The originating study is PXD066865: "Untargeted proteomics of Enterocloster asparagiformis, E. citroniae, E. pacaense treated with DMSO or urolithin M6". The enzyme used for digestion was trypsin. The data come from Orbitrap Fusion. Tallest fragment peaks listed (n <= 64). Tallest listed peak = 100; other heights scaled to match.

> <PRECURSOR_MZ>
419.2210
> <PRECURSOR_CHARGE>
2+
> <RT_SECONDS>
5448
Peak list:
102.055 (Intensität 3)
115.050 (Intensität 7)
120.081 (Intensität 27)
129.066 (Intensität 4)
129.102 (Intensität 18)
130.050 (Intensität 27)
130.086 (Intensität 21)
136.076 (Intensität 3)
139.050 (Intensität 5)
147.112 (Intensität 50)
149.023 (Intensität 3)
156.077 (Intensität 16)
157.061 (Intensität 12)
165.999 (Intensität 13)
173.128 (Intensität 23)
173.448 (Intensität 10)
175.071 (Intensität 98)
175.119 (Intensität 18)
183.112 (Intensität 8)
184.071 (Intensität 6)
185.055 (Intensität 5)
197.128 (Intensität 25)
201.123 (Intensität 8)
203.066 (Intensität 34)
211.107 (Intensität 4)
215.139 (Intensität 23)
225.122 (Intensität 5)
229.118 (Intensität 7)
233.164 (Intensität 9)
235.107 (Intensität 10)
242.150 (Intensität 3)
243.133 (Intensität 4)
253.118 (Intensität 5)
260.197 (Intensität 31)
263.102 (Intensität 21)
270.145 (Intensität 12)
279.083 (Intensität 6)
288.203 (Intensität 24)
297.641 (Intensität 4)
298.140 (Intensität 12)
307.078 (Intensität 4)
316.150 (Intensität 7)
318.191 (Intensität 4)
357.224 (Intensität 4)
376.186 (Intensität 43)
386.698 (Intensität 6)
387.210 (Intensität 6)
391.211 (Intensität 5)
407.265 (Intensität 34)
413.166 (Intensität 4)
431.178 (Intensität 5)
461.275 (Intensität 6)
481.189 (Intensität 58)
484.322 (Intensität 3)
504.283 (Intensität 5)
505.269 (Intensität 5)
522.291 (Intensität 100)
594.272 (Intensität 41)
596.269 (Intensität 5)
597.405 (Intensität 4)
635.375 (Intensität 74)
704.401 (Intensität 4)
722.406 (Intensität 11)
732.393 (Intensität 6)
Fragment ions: y4 522.291, a2 175.071, y5 635.375, y1 147.112, LDF internal 376.186, b2 203.066, y3 407.265, y2 260.197, Imm-F 120.081, SL-CO internal 173.128, y1-NH3 130.086, DF internal 263.102, y1-H2O 129.102, b3-H2O 298.140, y6 722.406, DF-CO internal 235.107, SL-H2O internal 183.112, SL internal 201.123, LD internal 229.118, b3 316.150, b2-H2O 185.055, b4 431.178, y4-H2O 504.283, y4-NH3 505.269, y5²⁺ 318.191, b4-H2O 413.166, y6-H2O 704.401
Possible peptides:
1. DSLDFIK (99%)
Mods: none
Formula: C38H60N8O13
Error: -0.6 ppm
Share of listed intensity explained: 63%
Bonds covered: 6 of 6
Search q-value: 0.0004
Source protein: DUF2291 domain-containing protein (WMQ36_02010, A0ABV1D1X2)
Observed mass: 836.427 Da
Order taken from the database: none